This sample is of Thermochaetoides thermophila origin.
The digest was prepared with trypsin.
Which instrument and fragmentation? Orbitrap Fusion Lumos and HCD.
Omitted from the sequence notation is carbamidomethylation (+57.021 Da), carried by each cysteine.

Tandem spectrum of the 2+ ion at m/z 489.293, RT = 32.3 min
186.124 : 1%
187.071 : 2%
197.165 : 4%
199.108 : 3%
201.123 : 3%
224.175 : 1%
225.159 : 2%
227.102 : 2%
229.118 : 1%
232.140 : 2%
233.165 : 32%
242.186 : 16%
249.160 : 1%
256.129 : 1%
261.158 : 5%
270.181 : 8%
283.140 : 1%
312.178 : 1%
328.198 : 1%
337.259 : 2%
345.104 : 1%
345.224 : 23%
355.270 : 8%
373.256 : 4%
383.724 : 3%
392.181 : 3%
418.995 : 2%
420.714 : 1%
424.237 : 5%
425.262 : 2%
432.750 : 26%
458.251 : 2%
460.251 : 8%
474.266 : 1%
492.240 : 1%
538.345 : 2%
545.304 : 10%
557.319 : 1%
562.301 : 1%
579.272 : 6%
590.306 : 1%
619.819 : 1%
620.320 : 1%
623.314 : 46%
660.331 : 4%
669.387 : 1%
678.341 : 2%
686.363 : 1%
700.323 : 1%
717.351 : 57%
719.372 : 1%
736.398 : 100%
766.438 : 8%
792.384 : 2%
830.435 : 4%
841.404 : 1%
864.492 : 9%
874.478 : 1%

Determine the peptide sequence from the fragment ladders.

With m/z 489.293 and charge 2+, the precursor has a neutral mass of 976.571 Da.

y series, C-terminal end first, starting from the mass of water plus a proton (19.018):
y2 232.140: +213.122 = possibly G + R, or N + V
y3 345.224: +113.084 = L/I
y4 460.251: +115.027 = D
y5 623.314: +163.063 = Y
y6 736.398: +113.084 = L/I
y7 864.492: +128.094 = K
What is left from the last y ion to MH+: 113.09 = L/I

b ions: N-terminus first, starting mass one proton (1.007):
b2 242.186: +241.179 = possibly K + L/I
b3 355.270: +113.084 = L/I

From these steps alone: LKLYDL<213.122>. L = Leu or Ile.

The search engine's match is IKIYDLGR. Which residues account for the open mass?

GR accounts for the 213.122 gap (calc. 213.123).
Calculated mass 976.571 Da; observed 976.571 Da.

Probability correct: 0.99
Fragment assignments:
| m/z | ion |
|---|---|
| 201.12 | internal DL-CO |
| 224.18 | b2-H2O |
| 225.16 | b2-NH3 |
| 229.12 | internal DL |
| 232.14 | y2 |
| 242.19 | b2 |
| 328.20 | y3-NH3 |
| 337.26 | b3-H2O |
| 345.22 | y3 |
| 355.27 | b3 |
| 392.18 | internal IYD |
| 424.24 | y7-NH3++ |
| 432.75 | y7++ |
| 460.25 | y4 |
| 623.31 | y5 |
| 719.37 | y6-NH3 |
| 736.40 | y6 |
| 864.49 | y7 |